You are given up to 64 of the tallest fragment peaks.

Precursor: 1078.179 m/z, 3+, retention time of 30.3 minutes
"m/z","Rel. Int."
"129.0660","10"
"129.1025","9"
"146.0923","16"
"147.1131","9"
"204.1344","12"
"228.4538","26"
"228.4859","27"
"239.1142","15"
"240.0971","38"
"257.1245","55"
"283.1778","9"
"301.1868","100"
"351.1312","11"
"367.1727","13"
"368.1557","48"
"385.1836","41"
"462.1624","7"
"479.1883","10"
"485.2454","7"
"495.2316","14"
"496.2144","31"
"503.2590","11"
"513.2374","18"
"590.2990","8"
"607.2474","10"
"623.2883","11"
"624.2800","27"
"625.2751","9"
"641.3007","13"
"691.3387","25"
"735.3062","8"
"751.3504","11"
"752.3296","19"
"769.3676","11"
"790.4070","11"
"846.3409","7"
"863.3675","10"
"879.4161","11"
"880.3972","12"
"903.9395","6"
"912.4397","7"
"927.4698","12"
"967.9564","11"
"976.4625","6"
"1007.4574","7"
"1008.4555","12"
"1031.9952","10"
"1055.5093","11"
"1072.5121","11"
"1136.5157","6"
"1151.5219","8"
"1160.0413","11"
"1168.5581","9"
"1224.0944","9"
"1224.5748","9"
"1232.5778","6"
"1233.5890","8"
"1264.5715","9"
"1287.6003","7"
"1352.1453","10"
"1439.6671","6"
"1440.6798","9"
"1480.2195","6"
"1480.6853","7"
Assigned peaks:
147.11 y(1) +K
204.13 y(2) +G
301.19 y(3) +P
503.26 y(4) +W[Oxidation]
590.30 y(5) +S
691.34 y(6) +T
790.41 y(7) +V
927.47 y(8) +H
1055.51 y(9) +Q
912.44 y(15)^2
976.46 y(16)^2 +Q
1168.56 y(19)^2 +QQQ
1232.58 y(20)^2 +Q
257.12 b(2) +QQ
385.18 b(3) +Q
513.24 b(4) +Q
641.30 b(5) +Q
769.37 b(6) +Q
129.10 y(1)-H2O
283.18 y(3)-H2O
903.94 y(15)-NH3^2
967.96 y(16)-NH3^2
1032.00 y(17)-NH3^2
1160.04 y(19)-NH3^2
1224.09 y(20)-NH3^2
1287.60 y(21)-H2O^2
1352.15 y(22)-NH3^2
239.11 b(2)-H2O
240.10 b(2)-NH3
367.17 b(3)-H2O
368.16 b(3)-NH3
495.23 b(4)-H2O
496.21 b(4)-NH3
623.29 b(5)-H2O
624.28 b(5)-NH3
751.35 b(6)-H2O
752.33 b(6)-NH3
879.42 b(7)-H2O
880.40 b(7)-NH3
1007.46 b(8)-H2O
1008.46 b(8)-NH3
1136.52 b(9)-NH3
1264.57 b(10)-NH3
485.25 a(4)
1072.51 prec-NH3^3
First choice: QQQQQQQQQQQQQQQQQQHVTSW[Oxidation]PGK [90%]
Molecular formula: C132H206N48O48; Calculated mass: 3231.5154 Da; Explained intensity: 79%; Bonds covered: 17 of 25; From protein: Vascular endothelial zinc finger 1 (VEZF1, Q14119); Protein's organism: Homo sapiens; Order taken from the database: none

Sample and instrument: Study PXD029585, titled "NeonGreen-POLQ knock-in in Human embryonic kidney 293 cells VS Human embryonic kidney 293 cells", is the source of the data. The sample derives from Homo sapiens. Sample details: strain: HEK-293T; material: nuclear extract; extract: mNeonGreen-Trap immunoprecipitation. Protein digestion was performed with trypsin. The peptide ions were fragmented by HCD; the mass spectrometer was Orbitrap Exploris 480.